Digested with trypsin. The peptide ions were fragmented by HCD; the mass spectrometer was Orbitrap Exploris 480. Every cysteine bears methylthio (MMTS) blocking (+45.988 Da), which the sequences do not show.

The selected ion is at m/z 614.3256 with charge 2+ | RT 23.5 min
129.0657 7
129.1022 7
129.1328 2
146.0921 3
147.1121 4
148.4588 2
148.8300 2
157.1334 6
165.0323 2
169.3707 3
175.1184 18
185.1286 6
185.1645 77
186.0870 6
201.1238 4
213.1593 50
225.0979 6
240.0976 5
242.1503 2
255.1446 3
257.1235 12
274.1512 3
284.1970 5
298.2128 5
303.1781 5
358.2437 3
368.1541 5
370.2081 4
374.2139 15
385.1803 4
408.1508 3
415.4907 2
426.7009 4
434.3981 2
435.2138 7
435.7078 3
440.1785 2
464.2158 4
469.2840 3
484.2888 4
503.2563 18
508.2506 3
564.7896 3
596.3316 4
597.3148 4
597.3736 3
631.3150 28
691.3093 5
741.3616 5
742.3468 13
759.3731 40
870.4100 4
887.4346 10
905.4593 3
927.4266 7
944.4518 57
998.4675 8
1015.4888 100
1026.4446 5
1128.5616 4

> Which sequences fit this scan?
VLAGQQQEAQR
P(correct): 99%

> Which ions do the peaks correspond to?
129.0657 internal AG
157.1334 internal LA-CO
175.1184 y1
185.1286 internal LA
185.1645 a2
186.0870 internal GQ
213.1593 b2
242.1503 internal LAG
257.1235 internal QQ
284.1970 b3
303.1781 y2
370.2081 internal LAGQ
374.2139 y3
385.1803 internal QQQ
435.2138 y7-H2O²⁺
435.7078 y7-NH3²⁺
464.2158 y8-NH3²⁺
503.2563 y4
508.2506 y9²⁺
564.7896 y10²⁺
631.3150 y5
741.3616 y6-H2O
742.3468 y6-NH3
759.3731 y6
870.4100 y7-NH3
887.4346 y7
927.4266 y8-NH3
944.4518 y8
998.4675 y9-NH3
1015.4888 y9

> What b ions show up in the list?
b2 and b3.